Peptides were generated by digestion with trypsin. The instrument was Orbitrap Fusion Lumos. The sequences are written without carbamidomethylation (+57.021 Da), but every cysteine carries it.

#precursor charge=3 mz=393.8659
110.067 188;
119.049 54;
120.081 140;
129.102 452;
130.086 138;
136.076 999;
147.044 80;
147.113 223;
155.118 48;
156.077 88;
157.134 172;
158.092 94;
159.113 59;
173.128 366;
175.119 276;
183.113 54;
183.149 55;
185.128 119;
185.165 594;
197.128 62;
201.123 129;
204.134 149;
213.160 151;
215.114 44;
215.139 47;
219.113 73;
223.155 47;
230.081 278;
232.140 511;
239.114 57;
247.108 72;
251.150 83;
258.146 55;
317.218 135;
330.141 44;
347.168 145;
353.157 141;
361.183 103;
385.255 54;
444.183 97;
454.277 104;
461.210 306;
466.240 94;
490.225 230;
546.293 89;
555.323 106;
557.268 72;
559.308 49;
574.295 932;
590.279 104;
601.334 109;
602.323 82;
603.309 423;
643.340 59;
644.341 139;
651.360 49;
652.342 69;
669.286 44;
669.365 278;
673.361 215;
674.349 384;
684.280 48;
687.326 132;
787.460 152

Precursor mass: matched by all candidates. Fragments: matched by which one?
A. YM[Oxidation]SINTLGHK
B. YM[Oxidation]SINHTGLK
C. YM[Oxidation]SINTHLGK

Choice C, YM[Oxidation]SINTHLGK. b and y ions matched to peaks: 4 for A, 5 for B and 7 for C.

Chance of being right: 99%
Interpreted peaks: y1-H2O at 129.10, y1-NH3 at 130.09, immonium Y at 136.08, y1 at 147.11, y3++ at 159.11, y2 at 204.13, b2-CH4SO at 247.11, y3 at 317.22, internal NTH at 353.16, y4 at 454.28, internal INTH at 466.24, y5 at 555.32, y6-H2O at 651.36, y6-NH3 at 652.34, y6 at 669.37